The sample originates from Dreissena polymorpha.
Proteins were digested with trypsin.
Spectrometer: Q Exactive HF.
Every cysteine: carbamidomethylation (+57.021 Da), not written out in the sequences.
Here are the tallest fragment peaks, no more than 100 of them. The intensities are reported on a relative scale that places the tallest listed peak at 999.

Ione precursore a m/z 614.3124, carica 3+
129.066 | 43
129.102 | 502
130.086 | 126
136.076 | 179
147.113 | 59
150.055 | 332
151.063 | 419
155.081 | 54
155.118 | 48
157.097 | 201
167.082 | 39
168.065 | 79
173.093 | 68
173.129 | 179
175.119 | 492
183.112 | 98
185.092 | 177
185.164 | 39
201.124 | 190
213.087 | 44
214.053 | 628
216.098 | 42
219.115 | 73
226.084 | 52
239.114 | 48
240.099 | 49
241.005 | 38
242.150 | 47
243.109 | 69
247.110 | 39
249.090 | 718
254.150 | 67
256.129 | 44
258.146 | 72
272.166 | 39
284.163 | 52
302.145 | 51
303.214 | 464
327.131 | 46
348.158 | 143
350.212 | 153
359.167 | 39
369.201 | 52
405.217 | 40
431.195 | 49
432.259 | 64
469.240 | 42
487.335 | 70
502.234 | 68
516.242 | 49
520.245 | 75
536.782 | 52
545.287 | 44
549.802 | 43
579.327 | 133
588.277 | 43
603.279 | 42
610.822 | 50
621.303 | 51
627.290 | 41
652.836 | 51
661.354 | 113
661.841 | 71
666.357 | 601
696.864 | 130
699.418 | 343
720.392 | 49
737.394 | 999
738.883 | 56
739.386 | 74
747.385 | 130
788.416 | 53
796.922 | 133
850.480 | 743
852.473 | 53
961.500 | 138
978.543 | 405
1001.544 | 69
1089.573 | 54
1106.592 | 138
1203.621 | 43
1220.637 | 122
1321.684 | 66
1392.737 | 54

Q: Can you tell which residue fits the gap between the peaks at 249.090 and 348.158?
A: The observed gap, 99.068, agrees with the residue mass of valine (V), 99.068.

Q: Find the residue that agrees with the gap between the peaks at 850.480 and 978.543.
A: With a residue mass of 128.059, glutamine (Q) matches the gap of 128.063.

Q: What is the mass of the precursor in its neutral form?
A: Computed: 1839.915 Da. Method: (m/z − 1.00728) × 3.

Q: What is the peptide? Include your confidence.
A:
#1 TM(+15.99)VTATNQQLASFEKR	99%

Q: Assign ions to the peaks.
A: 155.081 = internal-TA-18; 173.093 = internal-TA; 173.129 = internal-VT-28; 175.119 = y1; 183.112 = internal-VT-18; 185.092 = b2-64; 201.124 = internal-VT; 216.098 = internal-TN; 219.115 = internal-M(+15.99)V-28; 242.150 = internal-QL; 243.109 = internal-NQ; 247.110 = internal-M(+15.99)V; 249.090 = b2; 258.146 = internal-EK; 284.163 = b3-64; 303.214 = y2; 348.158 = b3; 369.201 = y6(2+); 405.217 = internal-FEK; 431.195 = b4-18; 432.259 = y3; 502.234 = b5-18; 520.245 = b5; 545.287 = y9-17(2+); 579.327 = y4; 603.279 = b6-18; 610.822 = y10(2+); 652.836 = y11-17(2+); 661.354 = y11(2+); 666.357 = y5; 696.864 = y12(2+); 737.394 = y6; 738.883 = y13-17(2+); 739.386 = y13-17(2+) M+1; 747.385 = y13(2+); 788.416 = y14-17(2+); 796.922 = y14(2+); 850.480 = y7; 961.500 = y8-17; 978.543 = y8; 1089.573 = y9-17; 1106.592 = y9; 1203.621 = y10-17; 1220.637 = y10; 1321.684 = y11; 1392.737 = y12

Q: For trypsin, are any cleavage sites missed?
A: Missed cleavage count: 1; located after K15.

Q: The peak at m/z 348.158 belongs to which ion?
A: The identity of the m/z 348.158 peak is b3: the first 3 residues (TMV), charge 1+.

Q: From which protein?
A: Fibrinogen C-terminal domain-containing protein (DPMN_177885, A0A9D4EDV8), residues 29 to 44; it is shared, with other genes numbering 3.